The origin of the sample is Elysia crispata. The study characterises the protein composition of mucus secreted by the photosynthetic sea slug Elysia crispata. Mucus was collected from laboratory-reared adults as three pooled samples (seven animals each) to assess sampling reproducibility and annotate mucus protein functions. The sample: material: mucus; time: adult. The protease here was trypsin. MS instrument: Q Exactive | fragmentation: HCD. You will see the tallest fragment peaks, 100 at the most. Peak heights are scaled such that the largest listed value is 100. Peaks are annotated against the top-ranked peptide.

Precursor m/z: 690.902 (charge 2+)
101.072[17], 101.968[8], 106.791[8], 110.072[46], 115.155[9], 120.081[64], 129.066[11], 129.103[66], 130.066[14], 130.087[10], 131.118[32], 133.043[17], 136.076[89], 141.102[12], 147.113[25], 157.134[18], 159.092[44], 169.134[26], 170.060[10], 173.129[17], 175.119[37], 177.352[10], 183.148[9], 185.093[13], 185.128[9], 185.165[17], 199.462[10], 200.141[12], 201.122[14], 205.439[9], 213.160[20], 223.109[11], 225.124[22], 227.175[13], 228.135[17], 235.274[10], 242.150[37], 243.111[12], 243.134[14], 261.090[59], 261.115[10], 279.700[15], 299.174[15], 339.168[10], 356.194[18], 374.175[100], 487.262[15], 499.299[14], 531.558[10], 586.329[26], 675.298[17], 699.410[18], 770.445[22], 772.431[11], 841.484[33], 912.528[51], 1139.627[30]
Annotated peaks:
175.119,y1 +R
499.299,y5
586.329,y6 +S
699.410,y7 +L
770.445,y8 +A
841.484,y9 +A
912.528,y10 +A
242.150,b2 +LQ
356.194,b3 +N
225.124,b2-NH3
339.168,b3-NH3
228.135,int. AGV
299.174,int. NLA
101.072,imm Q
Assignment: LQNLAAALSPAGVR
Confidence in the match: 0.99
Molecular formula: C60H105N19O18
Calculated monoisotopic mass: 1379.7885 Da
Cleavages seen: 9 of 13
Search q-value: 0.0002
Neutral mass: 1379.789 Da
Order not fixed by the main ion series: L1-Q2, P10-V13